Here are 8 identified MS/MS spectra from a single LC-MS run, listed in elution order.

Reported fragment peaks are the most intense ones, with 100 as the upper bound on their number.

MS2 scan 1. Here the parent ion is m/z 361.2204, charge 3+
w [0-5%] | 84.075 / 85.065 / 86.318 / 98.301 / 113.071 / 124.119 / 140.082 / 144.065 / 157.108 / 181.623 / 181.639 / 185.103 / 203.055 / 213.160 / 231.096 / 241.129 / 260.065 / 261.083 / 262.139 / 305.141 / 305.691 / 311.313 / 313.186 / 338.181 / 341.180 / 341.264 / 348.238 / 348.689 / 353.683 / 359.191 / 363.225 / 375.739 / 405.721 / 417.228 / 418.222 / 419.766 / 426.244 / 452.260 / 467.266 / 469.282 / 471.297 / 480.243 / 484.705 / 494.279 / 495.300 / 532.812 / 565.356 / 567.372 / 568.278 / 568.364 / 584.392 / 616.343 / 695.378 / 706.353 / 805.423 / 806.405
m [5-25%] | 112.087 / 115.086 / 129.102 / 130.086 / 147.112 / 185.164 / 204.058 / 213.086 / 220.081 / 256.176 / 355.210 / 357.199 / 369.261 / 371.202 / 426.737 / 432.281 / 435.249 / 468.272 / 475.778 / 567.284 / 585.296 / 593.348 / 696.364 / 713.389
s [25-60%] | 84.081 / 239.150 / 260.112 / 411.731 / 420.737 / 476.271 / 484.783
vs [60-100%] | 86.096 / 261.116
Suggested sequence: LVRPTRPDK
Confidence in the match: very strong, 99%
Monoisotopic mass: 1080.6404 Da
Precursor error: -0.9 ppm
Assignments: 84.081 = K-NH3 immonium, 86.096 = L/I immonium, 112.087 = R-NH3 immonium, 129.102 = y1-H2O, 130.086 = y1-NH3, 147.112 = y1, 185.164 = a2, 213.160 = b2, 262.139 = y2, 341.180 = y3-H2O, 341.264 = a3, 348.689 = y6-NH3^2, 355.210 = internal RPT, 357.199 = y6^2, 359.191 = y3, 369.261 = b3, 426.244 = y7-H2O^2, 426.737 = y7-NH3^2, 435.249 = y7^2, 452.260 = internal PTRP, 468.272 = b8^2, 475.778 = y8-H2O^2, 476.271 = y8-NH3^2, 484.783 = y8^2, 567.284 = internal PTRPD, 616.343 = y5, 695.378 = y6-H2O, 696.364 = y6-NH3, 713.389 = y6

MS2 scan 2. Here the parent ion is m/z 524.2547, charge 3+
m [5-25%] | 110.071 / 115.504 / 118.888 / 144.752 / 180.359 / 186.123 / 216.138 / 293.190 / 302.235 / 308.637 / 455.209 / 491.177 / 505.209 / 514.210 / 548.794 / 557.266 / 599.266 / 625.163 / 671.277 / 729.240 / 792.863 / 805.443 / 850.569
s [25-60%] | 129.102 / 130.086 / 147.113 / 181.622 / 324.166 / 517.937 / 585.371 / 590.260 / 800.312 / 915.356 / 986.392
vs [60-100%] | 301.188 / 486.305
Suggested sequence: SVHMTDEDAVGKPGK
Confidence in the match: very strong, 99%
Monoisotopic mass: 1569.7457 Da
Precursor error: -2.2 ppm
Assignments: 110.071 = H immonium, 129.102 = y1-H2O, 130.086 = y1-NH3, 147.113 = y1, 186.123 = y2-H2O, 293.190 = y6^2, 301.188 = y3, 324.166 = b3, 455.209 = b4, 486.305 = y5, 585.371 = y6, 671.277 = b6, 915.356 = b8, 986.392 = b9

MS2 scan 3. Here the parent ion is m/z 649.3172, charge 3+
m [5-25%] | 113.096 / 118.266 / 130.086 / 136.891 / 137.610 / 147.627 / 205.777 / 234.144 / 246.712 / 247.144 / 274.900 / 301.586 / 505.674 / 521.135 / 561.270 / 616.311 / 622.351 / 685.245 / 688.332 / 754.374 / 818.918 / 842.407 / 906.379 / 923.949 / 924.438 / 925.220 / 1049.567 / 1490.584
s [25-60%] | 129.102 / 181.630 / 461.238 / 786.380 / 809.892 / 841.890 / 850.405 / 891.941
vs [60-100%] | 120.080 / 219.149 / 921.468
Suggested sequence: VFQM(ox)M(ox)DLKPSDQFISK
Confidence in the match: strong, 90%
Monoisotopic mass: 1944.9325 Da
Precursor error: -1.4 ppm
Assignments: 120.080 = F immonium, 129.102 = y1-H2O, 130.086 = y1-NH3, 219.149 = a2, 234.144 = y2, 247.144 = b2, 461.238 = y8^2, 622.351 = y5, 688.332 = internal PSDQFI, 754.374 = y13-CH4SO^2, 786.380 = y13^2, 841.890 = y14-NH3^2, 850.405 = y14^2, 891.941 = y15-CH4SO^2, 921.468 = y8, 923.949 = y15^2, 1049.567 = y9

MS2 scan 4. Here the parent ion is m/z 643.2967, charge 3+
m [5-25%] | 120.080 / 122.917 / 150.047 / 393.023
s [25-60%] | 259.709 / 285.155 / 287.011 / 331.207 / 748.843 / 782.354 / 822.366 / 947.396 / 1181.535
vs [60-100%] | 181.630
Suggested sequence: NGLFVDTPHVDDGDDVGR
Confidence in the match: strong, 90%
Monoisotopic mass: 1926.8708 Da
Precursor error: -1.3 ppm
Assignments: 120.080 = F immonium, 285.155 = b3, 331.207 = y3, 748.843 = y14^2, 822.366 = y15^2, 947.396 = y9, 1181.535 = y11

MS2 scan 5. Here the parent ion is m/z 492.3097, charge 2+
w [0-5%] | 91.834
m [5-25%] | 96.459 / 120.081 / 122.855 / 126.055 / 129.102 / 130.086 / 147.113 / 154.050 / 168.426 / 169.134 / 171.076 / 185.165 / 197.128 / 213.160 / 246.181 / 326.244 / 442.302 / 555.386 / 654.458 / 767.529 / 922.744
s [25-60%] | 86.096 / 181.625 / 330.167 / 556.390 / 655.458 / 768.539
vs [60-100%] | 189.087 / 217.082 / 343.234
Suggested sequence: SELVLVPVK
Confidence in the match: very strong, 99%
Monoisotopic mass: 982.6063 Da
Precursor error: -1.5 ppm
Protein match: Cytochrome P450 71B26 (CYP71B26, Q9LTL0)
Protein's organism: Arabidopsis thaliana
Assignments: 86.096 = L/I immonium, 129.102 = y1-H2O, 130.086 = y1-NH3, 147.113 = y1, 169.134 = internal VP-CO, 185.165 = internal LV-CO, 189.087 = a2, 197.128 = internal VP, 213.160 = internal LV, 217.082 = b2, 246.181 = y2, 326.244 = internal LVL, 330.167 = b3, 343.234 = y3, 442.302 = y4, 555.386 = y5, 654.458 = y6

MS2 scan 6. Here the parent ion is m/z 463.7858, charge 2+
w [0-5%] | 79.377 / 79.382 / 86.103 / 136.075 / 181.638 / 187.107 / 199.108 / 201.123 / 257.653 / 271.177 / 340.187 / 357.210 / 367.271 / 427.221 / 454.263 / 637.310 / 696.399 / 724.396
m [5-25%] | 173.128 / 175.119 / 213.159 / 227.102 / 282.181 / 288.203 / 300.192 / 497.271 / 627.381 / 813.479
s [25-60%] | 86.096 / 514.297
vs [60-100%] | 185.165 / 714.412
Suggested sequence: LVSLPEIR
Confidence in the match: very strong, 99%
Monoisotopic mass: 925.5597 Da
Precursor error: -2.8 ppm
Assignments: 86.096 = L/I immonium, 173.128 = internal SL-CO, 175.119 = y1, 185.165 = a2, 187.107 = internal VS, 199.108 = internal PE-CO, 201.123 = internal SL, 213.159 = b2, 227.102 = internal PE, 257.653 = y4^2, 271.177 = y2-NH3, 282.181 = b3-H2O, 288.203 = y2, 300.192 = b3, 340.187 = internal LPE, 497.271 = y4-NH3, 514.297 = y4, 627.381 = y5, 696.399 = y6-H2O, 714.412 = y6, 813.479 = y7

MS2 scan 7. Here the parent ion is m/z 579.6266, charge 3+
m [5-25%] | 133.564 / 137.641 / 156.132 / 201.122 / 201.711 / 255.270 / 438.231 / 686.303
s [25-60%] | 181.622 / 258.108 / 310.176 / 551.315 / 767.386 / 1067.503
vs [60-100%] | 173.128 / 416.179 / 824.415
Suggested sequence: SLAEGLVDQGSEIQYK
Confidence in the match: strong, 90%
Monoisotopic mass: 1735.8628 Da
Precursor error: -2.8 ppm
Assignments: 173.128 = a2, 201.122 = b2, 258.108 = internal AEG, 310.176 = y2, 438.231 = y3, 551.315 = y4, 767.386 = y6, 824.415 = y7, 1067.503 = y9

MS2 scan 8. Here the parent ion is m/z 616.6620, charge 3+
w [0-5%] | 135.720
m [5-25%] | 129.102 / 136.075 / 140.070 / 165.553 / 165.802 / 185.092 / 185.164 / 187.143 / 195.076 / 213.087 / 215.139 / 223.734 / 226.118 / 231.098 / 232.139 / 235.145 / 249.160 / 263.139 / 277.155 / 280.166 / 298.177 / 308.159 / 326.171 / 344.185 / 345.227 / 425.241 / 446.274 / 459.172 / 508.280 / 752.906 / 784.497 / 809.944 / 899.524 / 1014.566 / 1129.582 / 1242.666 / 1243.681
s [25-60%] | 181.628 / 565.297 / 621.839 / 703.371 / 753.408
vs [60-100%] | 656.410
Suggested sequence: ETIVYLDDDKPITIGR
Confidence in the match: very strong, 99%
Monoisotopic mass: 1846.9676 Da
Precursor error: -1.9 ppm
Assignments: 136.075 = Y immonium, 187.143 = internal TI-CO, 213.087 = b2-H2O, 215.139 = internal TI, 231.098 = b2, 232.139 = y2, 235.145 = internal VY-CO, 249.160 = internal YL-CO, 263.139 = internal VY, 277.155 = internal YL, 326.171 = b3-H2O, 344.185 = b3, 345.227 = y3, 425.241 = b4-H2O, 446.274 = y4, 459.172 = internal LDDD, 565.297 = y10^2, 621.839 = y11^2, 656.410 = y6, 703.371 = y12^2, 752.906 = y13^2, 753.408 = y13^2 iso1, 784.497 = y7, 899.524 = y8, 1014.566 = y9, 1129.582 = y10, 1242.666 = y11

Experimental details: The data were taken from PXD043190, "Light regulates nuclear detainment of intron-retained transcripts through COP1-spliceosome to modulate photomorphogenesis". Taxonomy: Arabidopsis thaliana. The study asks how light and the E3 ligase COP1 control intron retention and nuclear detainment of intron-retained transcripts through the spliceosome during Arabidopsis seedling photomorphogenesis. For this proteomics part, tagged dominant cop1-6 suppressor proteins (DCS1–DCS6) were immunoprecipitated from overexpression lines, and co-purified proteins were identified to define the DCS interactomes and their links to the spliceosome. Sample conditions: genotype: DCS2 overexpression (YFP tag); treatment: immunoprecipitation bait DCS2 (YFP tag). Protease: trypsin. Acquired on Orbitrap Fusion with HCD.